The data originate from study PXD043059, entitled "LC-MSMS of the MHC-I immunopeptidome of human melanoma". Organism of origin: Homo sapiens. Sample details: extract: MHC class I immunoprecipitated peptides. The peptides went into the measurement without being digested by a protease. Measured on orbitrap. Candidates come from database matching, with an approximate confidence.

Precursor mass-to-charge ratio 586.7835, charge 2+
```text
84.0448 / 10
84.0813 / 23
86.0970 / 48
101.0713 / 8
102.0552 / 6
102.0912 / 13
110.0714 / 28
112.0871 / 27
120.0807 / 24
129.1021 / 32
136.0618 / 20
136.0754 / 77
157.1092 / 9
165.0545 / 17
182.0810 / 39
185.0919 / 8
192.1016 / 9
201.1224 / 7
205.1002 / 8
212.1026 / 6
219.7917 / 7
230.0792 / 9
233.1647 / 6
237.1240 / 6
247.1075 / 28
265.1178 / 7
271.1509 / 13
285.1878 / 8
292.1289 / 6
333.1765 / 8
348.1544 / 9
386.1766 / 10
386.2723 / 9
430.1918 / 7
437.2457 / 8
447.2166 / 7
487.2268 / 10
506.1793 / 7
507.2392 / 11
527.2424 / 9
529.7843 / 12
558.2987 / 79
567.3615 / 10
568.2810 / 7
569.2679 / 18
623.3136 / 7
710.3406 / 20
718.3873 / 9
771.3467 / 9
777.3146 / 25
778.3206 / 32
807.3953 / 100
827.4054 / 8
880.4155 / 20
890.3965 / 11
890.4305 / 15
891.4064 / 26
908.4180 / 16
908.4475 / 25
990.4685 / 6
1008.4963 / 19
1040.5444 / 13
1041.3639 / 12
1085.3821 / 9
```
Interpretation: YTTPSGEVRY
Reliability: confident, 99%
Runners-up: nothing close
Mods: none
Theoretical neutral mass: 1171.5510 Da
Error: +1.3 ppm
Stretches of unproven order: Y1-T2, G6-E7, V8-R9
Peak identities:
182.0810 y1
437.2457 y3
623.3136 y5
710.3406 y6
807.3953 y7
908.4475 y8
265.1178 b2
890.4305 y8-18
891.4064 y8-17
247.1075 b2-18
348.1544 b3-18
237.1240 a2
84.0448 immonium E-18
102.0552 immonium E
112.0871 immonium R-17
136.0754 immonium Y